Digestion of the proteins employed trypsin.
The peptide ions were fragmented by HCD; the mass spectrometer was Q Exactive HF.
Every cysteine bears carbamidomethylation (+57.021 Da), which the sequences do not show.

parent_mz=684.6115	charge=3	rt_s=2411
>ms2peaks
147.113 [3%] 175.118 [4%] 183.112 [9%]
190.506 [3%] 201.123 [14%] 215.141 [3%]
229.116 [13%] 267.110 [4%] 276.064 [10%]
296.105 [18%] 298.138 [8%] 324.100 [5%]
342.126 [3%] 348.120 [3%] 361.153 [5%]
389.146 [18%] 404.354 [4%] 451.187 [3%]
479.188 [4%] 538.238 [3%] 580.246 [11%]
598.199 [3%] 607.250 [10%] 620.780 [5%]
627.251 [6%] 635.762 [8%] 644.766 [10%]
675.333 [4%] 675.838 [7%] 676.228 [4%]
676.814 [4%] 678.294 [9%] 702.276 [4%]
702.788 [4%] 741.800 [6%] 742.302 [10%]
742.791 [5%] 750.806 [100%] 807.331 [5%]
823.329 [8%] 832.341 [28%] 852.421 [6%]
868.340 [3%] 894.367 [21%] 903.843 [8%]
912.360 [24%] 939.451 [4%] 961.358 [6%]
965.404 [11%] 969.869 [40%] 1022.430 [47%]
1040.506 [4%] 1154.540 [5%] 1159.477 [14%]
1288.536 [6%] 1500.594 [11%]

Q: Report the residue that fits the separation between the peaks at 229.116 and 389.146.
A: The gap comes to 160.030. The residue that fits is cysteine (C) with carbamidomethylation, residue mass 160.031.

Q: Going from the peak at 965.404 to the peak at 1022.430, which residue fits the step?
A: The step is 57.026; glycine (G) has residue mass 57.021 and matches it.

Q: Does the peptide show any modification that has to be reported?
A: Modifications to report: none.

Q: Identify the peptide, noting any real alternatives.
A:
1. IDCYPDEHGASEANCSAR, near certain

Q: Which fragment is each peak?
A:
175.118 y1
201.123 a2
229.116 b2
276.064 DC internal
296.105 CY-CO internal
324.100 CY internal
342.126 PDE internal
361.153 a3
389.146 b3
479.188 PDEH internal
580.246 y11^2
607.250 y5
635.762 y12-H2O^2
644.766 y12^2
678.294 y6
702.276 y13^2
741.800 y14-H2O^2
742.302 y14-NH3^2
750.806 y14^2
807.331 y7
823.329 y15-H2O^2
832.341 y15^2
894.367 y8
903.843 b16^2
912.360 y16^2
961.358 y17-NH3^2
965.404 y9
969.869 y17^2
1022.430 y10
1159.477 y11
1288.536 y12
1500.594 y14

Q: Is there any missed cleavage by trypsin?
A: Missed sites: 0.

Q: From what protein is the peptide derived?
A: Sucrase-isomaltase, intestinal (Mgam, A0A571BF69, Mus musculus), residues 938 to 955.